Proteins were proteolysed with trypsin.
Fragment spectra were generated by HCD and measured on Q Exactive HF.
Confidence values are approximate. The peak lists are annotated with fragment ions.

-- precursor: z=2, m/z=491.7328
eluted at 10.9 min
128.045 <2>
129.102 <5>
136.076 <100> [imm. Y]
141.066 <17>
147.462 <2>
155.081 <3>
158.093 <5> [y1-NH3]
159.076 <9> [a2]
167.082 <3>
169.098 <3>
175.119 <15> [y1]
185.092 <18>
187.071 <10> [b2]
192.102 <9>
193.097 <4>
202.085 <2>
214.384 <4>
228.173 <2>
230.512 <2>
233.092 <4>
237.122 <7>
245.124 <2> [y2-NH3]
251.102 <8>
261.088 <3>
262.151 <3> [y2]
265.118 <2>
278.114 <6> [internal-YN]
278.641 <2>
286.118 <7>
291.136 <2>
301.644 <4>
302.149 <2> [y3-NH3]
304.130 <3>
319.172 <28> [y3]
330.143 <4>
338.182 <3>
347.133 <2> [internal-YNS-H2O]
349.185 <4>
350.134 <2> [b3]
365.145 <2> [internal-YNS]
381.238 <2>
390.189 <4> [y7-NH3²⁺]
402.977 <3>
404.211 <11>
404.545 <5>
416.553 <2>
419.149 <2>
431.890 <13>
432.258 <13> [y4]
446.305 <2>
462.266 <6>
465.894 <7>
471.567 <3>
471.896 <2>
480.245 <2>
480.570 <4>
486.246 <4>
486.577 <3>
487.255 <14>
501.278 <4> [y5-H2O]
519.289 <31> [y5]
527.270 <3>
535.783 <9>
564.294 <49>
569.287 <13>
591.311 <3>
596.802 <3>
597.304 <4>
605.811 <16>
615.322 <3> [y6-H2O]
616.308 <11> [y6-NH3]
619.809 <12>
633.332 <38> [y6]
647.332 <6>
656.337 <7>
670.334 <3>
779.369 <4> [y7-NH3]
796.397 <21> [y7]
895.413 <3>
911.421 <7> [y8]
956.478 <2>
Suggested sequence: ADYNSLGSR
Match confidence: secure, 99%
Could also be: nothing close
Molecular formula: C40H63N13O16
Monoisotopic mass: 981.4516 Da
Cleavages seen: 8 of 8
Observed mass: 981.451 Da